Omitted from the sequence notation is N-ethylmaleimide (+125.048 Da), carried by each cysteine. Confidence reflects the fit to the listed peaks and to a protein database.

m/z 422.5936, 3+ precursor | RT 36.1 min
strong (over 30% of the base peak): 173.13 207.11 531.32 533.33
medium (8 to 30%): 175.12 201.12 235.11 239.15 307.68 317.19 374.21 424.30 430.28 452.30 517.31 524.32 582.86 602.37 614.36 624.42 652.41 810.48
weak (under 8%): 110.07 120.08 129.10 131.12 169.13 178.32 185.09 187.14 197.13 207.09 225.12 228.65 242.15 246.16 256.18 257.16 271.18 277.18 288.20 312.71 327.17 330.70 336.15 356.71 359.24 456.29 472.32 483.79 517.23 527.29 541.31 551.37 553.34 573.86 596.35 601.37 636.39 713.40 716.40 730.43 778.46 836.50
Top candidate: TVVRPVPSAAIR [near certain]
Molecular formula: C56H100N18O15; Calculated monoisotopic mass: 1264.7616 Da; Mass error: -2.0 ppm; Intensity explained: 65%; Bond coverage: 11 of 11; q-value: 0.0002; Organism: Rhodotorula toruloides; Observed mass: 1264.759 Da; Order not shown by the fragments: none
Fragment ions: 175.12 y1 | 288.20 y2 | 359.24 y3 | 430.28 y4 | 517.31 y5 | 614.36 y6 | 307.68 y6 2+ | 810.48 y8 | 483.79 y9 2+ | 533.33 y10 2+ | 582.86 y11 2+ | 201.12 b2 | 456.29 b4 | 228.65 b4 2+ | 553.34 b5 | 277.18 b5 2+ | 652.41 b6 | 836.50 b8 | 271.18 y2-NH3 | 596.35 y6-H2O | 524.32 y10-H2O 2+ | 573.86 y11-H2O 2+ | 173.13 a2 | 624.42 a6 | 169.13 PV-CO internal | 185.09 PS internal | 197.13 PV internal | 256.18 VR internal | 452.30 VVRP internal

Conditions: The study's record names Yarrowia lipolytica and Rhodotorula toruloides. Conditions of this sample: strain: IFO0880; material: cells; method: label-free data-dependent acquisition, Orbitrap Fusion Lumos. The digest was prepared with trypsin. Fragmentation used: HCD.